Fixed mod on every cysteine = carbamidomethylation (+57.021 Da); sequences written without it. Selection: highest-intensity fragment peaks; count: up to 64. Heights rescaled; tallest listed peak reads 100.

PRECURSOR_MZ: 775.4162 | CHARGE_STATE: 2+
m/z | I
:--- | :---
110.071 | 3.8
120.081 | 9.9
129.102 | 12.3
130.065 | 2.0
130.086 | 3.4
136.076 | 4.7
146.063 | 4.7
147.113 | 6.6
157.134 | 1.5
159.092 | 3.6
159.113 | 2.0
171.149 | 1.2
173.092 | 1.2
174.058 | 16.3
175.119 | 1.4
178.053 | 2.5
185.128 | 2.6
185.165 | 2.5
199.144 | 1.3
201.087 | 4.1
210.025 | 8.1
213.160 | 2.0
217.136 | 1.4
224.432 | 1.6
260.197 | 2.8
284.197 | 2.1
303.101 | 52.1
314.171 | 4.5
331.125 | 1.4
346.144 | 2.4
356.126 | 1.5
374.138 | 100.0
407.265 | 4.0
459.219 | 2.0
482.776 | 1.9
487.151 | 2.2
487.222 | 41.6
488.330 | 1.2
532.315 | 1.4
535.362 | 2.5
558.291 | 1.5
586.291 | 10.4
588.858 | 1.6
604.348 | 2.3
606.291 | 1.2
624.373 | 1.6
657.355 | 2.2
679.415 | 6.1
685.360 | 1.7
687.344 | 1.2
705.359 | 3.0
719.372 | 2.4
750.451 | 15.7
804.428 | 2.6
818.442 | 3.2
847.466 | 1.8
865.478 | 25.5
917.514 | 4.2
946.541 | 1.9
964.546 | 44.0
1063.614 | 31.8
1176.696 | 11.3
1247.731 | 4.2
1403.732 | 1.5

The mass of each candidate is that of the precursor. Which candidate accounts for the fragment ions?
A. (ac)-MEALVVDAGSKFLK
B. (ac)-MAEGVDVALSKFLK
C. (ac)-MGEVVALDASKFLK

(ac)-MEALVVDAGSKFLK, candidate A. Match counts for b and y ions: 22 for A, 9 for B and 6 for C.

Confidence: 99%
Ion assignments:
m/z 147.11: y1
m/z 260.20: y2
m/z 407.27: y3
m/z 535.36: y4
m/z 679.42: y6
m/z 750.45: y7
m/z 865.48: y8
m/z 964.55: y9
m/z 482.78: y9++
m/z 1063.61: y10
m/z 532.32: y10++
m/z 1176.70: y11
m/z 588.86: y11++
m/z 1247.73: y12
m/z 624.37: y12++
m/z 174.06: b1
m/z 303.10: b2
m/z 374.14: b3
m/z 487.22: b4
m/z 586.29: b5
m/z 685.36: b6
m/z 1403.73: b13
m/z 129.10: y1-H2O
m/z 130.09: y1-NH3
m/z 847.47: y8-H2O
m/z 946.54: y9-H2O
m/z 356.13: b3-H2O
m/z 146.06: a1
m/z 346.14: a3
m/z 558.29: a5
m/z 657.36: a6
m/z 157.13: int AL-CO
m/z 171.15: int VV-CO
m/z 173.09: int EA-CO
m/z 185.13: int AL
m/z 185.17: int LV-CO
m/z 199.14: int VV
m/z 201.09: int EA
m/z 213.16: int LV
m/z 284.20: int ALV
m/z 314.17: int EAL
m/z 331.13: int DAGS
m/z 120.08: immonium F